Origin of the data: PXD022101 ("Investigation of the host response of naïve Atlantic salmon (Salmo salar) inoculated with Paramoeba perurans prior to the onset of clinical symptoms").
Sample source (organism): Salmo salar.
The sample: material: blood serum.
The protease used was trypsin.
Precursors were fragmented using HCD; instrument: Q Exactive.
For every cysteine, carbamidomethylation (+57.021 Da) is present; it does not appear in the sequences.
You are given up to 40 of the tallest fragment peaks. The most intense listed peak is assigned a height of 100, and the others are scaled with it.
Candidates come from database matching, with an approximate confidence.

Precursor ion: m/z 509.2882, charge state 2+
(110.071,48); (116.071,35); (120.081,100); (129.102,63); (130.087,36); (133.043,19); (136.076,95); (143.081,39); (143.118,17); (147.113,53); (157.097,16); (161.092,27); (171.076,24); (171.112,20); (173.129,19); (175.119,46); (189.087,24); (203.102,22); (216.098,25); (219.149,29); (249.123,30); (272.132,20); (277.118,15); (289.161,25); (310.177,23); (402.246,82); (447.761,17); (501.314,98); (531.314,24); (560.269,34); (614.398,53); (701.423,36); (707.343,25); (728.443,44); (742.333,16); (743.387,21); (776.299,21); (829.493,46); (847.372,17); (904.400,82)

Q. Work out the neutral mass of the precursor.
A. Subtract 1.00728 from the m/z and multiply the result by 2: 1016.562 Da.

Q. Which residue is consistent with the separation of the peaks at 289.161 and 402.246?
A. It works out to 113.085, which fits leucine or isoleucine (L/I) (residue mass 113.084).

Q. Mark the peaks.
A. 161.092 (a2), 171.076 (b2-18), 175.119 (y1), 189.087 (b2), 272.132 (y2-17), 289.161 (y2), 402.246 (y3), 501.314 (y4), 614.398 (y5), 728.443 (y6), 829.493 (y7)

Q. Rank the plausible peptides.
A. STTNLVLNR
ID confidence: 99%

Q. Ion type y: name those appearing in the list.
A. y1, y2, y3, y4, y5, y6 and y7.

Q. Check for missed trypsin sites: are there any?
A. Missed cleavages: none.

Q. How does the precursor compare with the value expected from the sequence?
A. The error is +0.4 ppm, given a calculated m/z of 509.2880.